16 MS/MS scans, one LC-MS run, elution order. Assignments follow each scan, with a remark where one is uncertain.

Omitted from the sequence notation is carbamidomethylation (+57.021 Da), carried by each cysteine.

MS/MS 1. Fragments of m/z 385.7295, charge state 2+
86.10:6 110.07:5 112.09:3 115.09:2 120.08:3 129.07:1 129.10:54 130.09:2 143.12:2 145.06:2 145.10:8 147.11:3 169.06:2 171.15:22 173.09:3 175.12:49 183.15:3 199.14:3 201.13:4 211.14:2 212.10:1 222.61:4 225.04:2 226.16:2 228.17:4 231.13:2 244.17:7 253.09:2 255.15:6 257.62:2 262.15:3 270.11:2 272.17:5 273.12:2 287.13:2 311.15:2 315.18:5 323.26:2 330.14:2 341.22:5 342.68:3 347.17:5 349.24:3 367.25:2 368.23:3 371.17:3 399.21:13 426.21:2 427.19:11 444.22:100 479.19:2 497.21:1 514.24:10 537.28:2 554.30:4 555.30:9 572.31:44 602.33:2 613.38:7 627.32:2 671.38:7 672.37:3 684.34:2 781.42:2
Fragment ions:
175.12 y1
347.17 y3
444.22 y4
222.61 y4++
572.31 y5
671.38 y6
199.14 b2
273.12 y2-NH3
330.14 y3-NH3
426.21 y4-H2O
427.19 y4-NH3
554.30 y5-H2O
171.15 a2
226.16 int. KP
228.17 int. VK
270.11 int. PGD
112.09 R-NH3 immonium
Best candidate: VVKPGDR
Conf.: 0.90
Other candidates: none close
PTMs: none
Mass error: -0.2 ppm
Matched intensity: 55%
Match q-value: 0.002
Neutral mass: 769.444 Da

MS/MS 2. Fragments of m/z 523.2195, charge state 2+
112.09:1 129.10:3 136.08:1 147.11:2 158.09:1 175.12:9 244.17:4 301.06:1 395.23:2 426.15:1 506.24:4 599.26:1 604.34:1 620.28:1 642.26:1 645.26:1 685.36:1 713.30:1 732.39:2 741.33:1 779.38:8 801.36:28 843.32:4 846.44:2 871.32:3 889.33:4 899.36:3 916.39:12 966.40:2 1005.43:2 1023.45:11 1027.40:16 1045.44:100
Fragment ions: nothing assigned
Best candidate: no confident match
Neutral mass: 1044.424 Da

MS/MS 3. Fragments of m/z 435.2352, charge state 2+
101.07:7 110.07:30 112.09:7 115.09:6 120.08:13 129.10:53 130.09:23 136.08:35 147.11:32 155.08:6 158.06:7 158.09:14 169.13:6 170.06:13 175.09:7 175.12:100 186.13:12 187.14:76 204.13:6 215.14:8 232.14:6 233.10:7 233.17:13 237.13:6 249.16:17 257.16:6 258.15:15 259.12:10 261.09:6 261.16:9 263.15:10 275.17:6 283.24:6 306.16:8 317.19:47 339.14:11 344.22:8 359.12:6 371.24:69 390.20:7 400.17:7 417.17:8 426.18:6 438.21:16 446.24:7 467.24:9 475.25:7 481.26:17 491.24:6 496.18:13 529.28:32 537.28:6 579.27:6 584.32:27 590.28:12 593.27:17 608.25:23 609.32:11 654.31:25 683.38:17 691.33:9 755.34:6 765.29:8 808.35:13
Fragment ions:
147.11 y1
584.32 y5
683.38 y6
129.10 y1-H2O
130.09 y1-NH3
110.07 H immonium
Best candidate: WVNSHVK
Conf.: 0.55
Other candidates: none of these, probability 0.45
Neutral mass: 868.456 Da

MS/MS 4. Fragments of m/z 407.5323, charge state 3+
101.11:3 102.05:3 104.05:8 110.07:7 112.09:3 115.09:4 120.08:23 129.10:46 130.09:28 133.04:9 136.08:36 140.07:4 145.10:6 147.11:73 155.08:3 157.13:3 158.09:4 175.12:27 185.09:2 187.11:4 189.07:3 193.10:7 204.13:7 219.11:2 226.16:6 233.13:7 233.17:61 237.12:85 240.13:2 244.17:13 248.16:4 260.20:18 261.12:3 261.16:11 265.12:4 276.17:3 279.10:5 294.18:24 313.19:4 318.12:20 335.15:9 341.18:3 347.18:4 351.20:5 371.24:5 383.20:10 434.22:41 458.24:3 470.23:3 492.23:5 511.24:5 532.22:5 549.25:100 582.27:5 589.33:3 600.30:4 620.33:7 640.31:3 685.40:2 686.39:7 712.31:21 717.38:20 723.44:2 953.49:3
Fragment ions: nothing assigned
Best candidate: no reliable match
Neutral mass: 1219.575 Da

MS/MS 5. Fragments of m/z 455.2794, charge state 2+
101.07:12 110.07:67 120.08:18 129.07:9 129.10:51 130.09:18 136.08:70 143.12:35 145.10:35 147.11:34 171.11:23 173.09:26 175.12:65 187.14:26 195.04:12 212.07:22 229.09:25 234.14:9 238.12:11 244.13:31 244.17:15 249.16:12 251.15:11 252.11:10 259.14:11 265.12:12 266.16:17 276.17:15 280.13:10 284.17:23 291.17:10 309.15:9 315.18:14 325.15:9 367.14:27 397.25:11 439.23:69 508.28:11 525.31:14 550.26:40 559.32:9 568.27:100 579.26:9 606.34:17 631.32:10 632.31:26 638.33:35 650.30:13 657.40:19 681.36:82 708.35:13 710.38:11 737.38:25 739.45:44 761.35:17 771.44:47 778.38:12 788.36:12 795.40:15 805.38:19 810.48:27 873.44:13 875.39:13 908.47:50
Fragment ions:
147.11 y1
284.17 y2
397.25 y3
525.31 y4
739.45 y6
810.48 y7
171.11 b2
129.10 y1-H2O
130.09 y1-NH3
266.16 y2-H2O
508.28 y4-NH3
143.12 a2
244.17 a3
101.07 Q immonium
110.07 H immonium
Best candidate: VATIQLHK
Conf.: 0.90
Other candidates: none close
PTMs: none
Mass error: -0.1 ppm
Matched intensity: 25%
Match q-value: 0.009
Protein match: Uncharacterized protein (g.13280, A0A1B6FRA3)
Neutral mass: 908.544 Da

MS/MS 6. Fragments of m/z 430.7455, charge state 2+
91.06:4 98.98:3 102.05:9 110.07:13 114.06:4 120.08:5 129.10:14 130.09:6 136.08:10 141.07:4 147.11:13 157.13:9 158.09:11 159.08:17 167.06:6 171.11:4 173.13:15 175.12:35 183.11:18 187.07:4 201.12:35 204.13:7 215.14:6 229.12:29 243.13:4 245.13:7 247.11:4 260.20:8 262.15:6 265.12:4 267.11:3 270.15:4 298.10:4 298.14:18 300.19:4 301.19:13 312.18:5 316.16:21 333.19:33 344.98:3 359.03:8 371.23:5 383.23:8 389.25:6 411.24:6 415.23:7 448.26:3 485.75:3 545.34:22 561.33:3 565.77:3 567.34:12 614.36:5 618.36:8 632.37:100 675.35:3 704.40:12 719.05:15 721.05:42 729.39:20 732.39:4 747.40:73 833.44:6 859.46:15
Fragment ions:
175.12 y1
262.15 y2
333.19 y3
545.34 y5
632.37 y6
747.40 y7
229.12 b2
158.09 y1-NH3
245.13 y2-NH3
415.23 y4-NH3
614.36 y6-H2O
729.39 y7-H2O
298.14 b3-H2O
201.12 a2
141.07 int. AS-H2O
159.08 int. AS
171.11 int. VA
300.19 int. SLV
371.23 int. SLVA
Best candidate: LDSLVASR
Conf.: 0.95
Other candidates: none close
PTMs: none
Mass error: +0.1 ppm
Matched intensity: 54%
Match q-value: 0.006
Protein match: Tyrosinase copper-binding domain-containing protein (g.24547, A0A1B6ERM2)
Neutral mass: 859.476 Da
Further peaks fit a co-eluting peptide: DALEYCHEHGVVHR [z=4] - b2 187.07, y2 312.18, y3 411.24, y5 567.34, y6 704.40, y7 833.44

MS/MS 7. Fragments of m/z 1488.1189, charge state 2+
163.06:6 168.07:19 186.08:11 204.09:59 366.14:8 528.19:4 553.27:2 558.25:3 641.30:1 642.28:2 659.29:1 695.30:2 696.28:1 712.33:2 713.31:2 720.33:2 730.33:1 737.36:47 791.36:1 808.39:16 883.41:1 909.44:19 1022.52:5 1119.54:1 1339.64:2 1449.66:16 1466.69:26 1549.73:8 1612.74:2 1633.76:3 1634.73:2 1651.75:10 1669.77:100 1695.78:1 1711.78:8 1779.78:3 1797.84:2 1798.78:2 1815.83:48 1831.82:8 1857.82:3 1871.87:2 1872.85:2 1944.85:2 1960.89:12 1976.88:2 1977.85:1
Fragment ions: nothing assigned
Best candidate: no peptide assigned
Neutral mass: 2974.223 Da

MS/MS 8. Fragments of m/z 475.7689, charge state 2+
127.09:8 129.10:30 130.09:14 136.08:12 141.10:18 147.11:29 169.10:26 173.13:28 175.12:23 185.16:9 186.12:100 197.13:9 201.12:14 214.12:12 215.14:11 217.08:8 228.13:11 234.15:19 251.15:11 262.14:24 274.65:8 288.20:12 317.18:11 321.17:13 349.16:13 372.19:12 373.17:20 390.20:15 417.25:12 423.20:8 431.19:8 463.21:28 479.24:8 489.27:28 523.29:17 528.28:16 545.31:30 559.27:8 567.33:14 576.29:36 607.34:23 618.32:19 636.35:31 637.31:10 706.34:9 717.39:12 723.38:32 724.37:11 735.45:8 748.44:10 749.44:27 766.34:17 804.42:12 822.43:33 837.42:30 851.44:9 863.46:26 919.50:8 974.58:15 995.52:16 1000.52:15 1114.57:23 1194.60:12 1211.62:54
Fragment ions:
147.11 y1
822.43 y7
186.12 b2
528.28 b5
804.42 b7
129.10 y1-H2O
130.09 y1-NH3
169.10 b2-NH3
136.08 Y immonium
Best candidate: KGLNDLYK
Conf.: 0.40
Other candidates: none of these, probability 0.60
Neutral mass: 949.523 Da
Further peaks fit a co-eluting peptide: NVPGGHNLFVQDK [z=3] - b2 214.12, y2 262.14, y3 390.20, y4 489.27, y7 863.46, y8 1000.52, y10 1114.57, y11 1211.62

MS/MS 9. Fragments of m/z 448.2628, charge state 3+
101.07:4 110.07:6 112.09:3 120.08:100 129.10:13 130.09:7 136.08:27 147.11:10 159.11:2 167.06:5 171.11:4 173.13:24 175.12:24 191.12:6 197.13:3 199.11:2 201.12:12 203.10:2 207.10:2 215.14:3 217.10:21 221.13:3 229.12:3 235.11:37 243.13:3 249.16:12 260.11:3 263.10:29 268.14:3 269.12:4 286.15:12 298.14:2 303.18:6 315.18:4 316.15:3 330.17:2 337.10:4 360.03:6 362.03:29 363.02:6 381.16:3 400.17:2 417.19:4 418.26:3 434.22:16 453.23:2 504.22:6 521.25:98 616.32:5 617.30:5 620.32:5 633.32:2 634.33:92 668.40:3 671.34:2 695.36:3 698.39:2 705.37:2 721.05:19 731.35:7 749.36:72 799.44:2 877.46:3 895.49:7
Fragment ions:
147.11 y1
159.11 y3++
418.26 y4
668.40 y6
129.10 y1-H2O
130.09 y1-NH3
201.12 y4-NH3++
249.16 a2
110.07 H immonium
136.08 Y immonium
Best candidate: LYPTTVHITAVK
Conf.: 0.40
Other candidates: none of these, probability 0.60
Neutral mass: 1341.767 Da

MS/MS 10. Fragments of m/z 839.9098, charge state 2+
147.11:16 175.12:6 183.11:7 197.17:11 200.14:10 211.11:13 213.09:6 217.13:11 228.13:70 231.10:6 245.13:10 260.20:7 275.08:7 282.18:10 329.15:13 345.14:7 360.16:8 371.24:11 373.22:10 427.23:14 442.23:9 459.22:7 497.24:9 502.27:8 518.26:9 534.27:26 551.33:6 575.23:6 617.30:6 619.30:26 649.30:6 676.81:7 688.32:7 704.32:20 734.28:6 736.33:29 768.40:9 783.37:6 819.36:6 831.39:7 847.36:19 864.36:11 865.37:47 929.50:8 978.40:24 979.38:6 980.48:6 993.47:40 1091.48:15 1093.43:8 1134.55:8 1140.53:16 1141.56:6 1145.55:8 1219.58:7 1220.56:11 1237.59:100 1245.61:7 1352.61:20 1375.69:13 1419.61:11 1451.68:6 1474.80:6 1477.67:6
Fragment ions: nothing assigned
Best candidate: unknown
Neutral mass: 1677.805 Da

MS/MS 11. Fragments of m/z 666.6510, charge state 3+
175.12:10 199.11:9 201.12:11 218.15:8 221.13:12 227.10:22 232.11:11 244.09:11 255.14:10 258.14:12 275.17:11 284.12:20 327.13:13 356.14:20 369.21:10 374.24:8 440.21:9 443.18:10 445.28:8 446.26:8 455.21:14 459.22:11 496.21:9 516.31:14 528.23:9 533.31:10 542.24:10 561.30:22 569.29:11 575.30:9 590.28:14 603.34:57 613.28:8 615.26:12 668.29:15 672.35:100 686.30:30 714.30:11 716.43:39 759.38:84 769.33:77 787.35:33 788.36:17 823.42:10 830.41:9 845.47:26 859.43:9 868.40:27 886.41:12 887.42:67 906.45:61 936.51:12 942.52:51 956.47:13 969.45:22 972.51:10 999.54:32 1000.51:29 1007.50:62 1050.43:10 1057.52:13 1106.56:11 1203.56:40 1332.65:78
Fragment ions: nothing assigned
Best candidate: not identified
Neutral mass: 1996.931 Da

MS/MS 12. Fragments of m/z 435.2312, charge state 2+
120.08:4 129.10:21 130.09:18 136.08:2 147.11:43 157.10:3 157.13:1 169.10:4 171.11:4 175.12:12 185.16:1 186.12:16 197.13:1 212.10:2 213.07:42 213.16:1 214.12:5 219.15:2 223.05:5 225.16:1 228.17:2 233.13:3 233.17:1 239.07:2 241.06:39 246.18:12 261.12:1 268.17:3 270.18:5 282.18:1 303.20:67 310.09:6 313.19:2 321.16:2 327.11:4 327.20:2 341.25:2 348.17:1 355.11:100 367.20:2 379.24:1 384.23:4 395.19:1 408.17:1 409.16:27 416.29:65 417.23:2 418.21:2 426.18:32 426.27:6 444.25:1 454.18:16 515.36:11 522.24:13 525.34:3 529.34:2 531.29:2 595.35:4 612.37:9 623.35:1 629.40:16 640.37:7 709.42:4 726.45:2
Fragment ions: nothing assigned
Best candidate: no reliable match
Neutral mass: 868.448 Da

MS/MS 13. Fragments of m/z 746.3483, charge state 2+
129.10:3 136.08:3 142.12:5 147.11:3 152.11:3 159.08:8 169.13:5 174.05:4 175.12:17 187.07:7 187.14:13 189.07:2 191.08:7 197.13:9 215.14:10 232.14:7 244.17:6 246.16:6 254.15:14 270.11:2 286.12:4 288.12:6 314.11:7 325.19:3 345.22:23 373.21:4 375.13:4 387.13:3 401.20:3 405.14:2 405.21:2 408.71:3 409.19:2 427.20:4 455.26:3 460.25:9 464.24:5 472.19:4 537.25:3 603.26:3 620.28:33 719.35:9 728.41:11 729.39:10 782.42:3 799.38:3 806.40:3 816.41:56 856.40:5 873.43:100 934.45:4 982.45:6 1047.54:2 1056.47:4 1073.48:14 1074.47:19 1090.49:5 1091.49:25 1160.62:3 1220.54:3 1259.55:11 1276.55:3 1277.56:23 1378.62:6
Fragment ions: nothing assigned
Best candidate: unidentified
Neutral mass: 1490.682 Da

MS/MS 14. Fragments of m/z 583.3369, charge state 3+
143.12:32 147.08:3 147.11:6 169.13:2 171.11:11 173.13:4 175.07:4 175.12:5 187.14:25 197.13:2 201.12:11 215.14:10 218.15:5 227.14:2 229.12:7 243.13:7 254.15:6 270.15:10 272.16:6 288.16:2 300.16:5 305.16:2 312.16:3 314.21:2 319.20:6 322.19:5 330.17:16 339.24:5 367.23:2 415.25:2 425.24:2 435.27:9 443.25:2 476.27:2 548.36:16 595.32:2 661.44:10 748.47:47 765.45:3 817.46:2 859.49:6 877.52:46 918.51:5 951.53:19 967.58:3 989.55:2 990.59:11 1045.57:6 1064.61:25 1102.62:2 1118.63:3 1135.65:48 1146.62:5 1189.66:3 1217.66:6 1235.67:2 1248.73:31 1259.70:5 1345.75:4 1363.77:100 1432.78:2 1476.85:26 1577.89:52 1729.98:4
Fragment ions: nothing assigned
Best candidate: unidentified
Neutral mass: 1746.989 Da
Part of the spectrum fits: SSLESLLIFR [z=2] - b2 175.07, y1 175.12, b3 288.16, y2 322.19, y3 435.27, y4 548.36, y5 661.44, y6 748.47, y7 877.52

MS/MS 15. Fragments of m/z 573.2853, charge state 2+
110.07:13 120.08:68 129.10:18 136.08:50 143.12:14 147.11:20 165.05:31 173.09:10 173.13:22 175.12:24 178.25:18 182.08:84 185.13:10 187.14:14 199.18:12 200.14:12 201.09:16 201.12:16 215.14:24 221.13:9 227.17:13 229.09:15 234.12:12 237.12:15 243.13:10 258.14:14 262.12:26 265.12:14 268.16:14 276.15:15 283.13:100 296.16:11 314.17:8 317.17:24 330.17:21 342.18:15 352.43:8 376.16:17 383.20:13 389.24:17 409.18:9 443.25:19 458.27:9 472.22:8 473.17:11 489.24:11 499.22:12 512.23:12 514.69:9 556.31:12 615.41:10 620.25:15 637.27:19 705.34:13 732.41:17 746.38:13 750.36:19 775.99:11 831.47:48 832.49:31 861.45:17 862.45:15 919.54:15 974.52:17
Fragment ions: nothing assigned
Best candidate: no peptide assigned
Neutral mass: 1144.556 Da

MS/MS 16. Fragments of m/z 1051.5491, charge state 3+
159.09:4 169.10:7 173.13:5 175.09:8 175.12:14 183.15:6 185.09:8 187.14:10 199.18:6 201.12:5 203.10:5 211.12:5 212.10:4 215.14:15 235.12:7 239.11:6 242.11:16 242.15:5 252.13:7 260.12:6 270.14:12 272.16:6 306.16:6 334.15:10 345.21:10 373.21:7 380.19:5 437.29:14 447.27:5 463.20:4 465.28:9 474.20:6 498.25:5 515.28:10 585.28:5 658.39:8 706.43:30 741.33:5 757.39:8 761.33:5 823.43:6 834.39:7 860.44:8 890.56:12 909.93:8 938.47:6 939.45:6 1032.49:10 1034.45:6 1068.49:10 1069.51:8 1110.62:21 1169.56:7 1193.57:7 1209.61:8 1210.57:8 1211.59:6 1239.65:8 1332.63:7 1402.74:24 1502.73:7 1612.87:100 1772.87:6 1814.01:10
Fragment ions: nothing assigned
Best candidate: not identified
Neutral mass: 3151.625 Da

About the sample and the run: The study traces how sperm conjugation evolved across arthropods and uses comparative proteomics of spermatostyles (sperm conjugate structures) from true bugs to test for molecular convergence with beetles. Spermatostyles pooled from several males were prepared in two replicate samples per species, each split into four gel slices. Experimental condition: organism: Cuerna striata; material: spermatostyles (pooled from several males); extract: SDS-PAGE gel slice, in-gel tryptic digest; fraction: gel slice 2. Peptides were produced with trypsin as the protease. These spectra were measured on Orbitrap Fusion Lumos.